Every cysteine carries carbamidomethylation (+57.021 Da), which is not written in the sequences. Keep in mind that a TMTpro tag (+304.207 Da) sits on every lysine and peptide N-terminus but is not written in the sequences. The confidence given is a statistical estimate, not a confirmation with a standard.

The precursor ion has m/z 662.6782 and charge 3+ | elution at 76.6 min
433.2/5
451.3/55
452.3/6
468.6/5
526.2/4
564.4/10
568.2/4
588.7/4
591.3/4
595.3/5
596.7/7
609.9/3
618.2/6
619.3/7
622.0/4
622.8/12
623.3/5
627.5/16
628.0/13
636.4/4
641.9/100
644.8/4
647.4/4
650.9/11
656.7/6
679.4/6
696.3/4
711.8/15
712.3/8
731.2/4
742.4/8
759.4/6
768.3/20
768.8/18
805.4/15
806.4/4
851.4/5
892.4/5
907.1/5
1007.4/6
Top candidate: QWWSDQGDDLK
Confidence in the match: high, 99%
Intensity explained: 38%
Bond coverage: 9 of 10
Organism: Streptomyces formicae
Residues whose order the peaks leave open: G7-D8
Assignments:
433.2  b1
451.3  y1
452.3  y1 iso1
564.4  y2
568.2  b6(2+)
619.3  b2
679.4  y3
711.8  b9(2+)
768.3  b10(2+) or y10-H2O(2+)
805.4  b3
806.4  b3 iso1
851.4  y5
892.4  b4
1007.4  b5

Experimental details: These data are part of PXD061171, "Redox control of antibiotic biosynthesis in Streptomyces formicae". The sample material stems from Streptomyces formicae. Experimental condition: material: whole-cell biomass; medium: SFM agar; time: 5 days growth. enzyme=trypsin. The spectra come from Orbitrap Eclipse, and fragmentation was by CID. Low-resolution MS/MS; allow 0.5 m/z on fragment masses.